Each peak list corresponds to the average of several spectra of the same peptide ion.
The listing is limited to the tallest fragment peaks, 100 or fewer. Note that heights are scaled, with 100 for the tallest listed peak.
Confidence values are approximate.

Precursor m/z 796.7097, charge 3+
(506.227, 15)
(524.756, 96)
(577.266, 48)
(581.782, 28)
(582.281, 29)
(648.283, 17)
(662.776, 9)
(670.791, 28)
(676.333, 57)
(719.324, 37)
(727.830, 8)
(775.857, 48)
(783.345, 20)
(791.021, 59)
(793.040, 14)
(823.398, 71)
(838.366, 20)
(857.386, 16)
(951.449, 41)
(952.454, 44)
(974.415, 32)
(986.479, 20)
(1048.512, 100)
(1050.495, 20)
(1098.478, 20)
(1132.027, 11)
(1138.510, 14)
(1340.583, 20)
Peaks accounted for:
506.23	y4
524.76	y9 2+
577.27	y5
581.78	y10 2+
582.28	y10 2+ isotope
676.33	y6
719.32	y12 2+
775.86	y13 2+
791.02	precursor-NH3 3+
823.40	y7
838.37	b7
951.45	b8
952.45	b8 isotope
1048.51	y9
1098.48	b9
1340.58	b11
Putative peptide: YVATM[+15.9949]QQLM[+15.9949]QNPQFVAMAER (0.99)
PTMs: oxidation on M5 and oxidation on M9
Formula: C102H162N28O32S3
Matched intensity: 78%
Bonds covered: 9 of 19
Order taken from the database: Y1-Q7, P12-Q13, M17-R20

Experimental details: Sampled organism(s): Zea mays. Acquired with CID fragmentation.